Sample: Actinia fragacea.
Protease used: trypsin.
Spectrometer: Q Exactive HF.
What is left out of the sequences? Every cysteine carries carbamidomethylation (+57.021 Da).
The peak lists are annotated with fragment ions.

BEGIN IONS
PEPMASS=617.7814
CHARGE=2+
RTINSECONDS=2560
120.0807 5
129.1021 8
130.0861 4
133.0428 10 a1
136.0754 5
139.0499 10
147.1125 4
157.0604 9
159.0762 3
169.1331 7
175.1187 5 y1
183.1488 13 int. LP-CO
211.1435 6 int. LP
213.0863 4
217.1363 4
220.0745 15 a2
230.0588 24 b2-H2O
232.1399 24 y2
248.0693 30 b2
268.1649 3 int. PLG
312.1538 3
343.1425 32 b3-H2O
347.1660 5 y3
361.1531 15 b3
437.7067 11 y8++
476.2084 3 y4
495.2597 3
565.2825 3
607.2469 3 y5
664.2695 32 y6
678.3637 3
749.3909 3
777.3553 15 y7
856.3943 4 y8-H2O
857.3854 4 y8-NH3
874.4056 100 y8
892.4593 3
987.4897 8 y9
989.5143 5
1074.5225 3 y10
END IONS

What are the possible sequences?
CSLPLGMEDGR - 0.99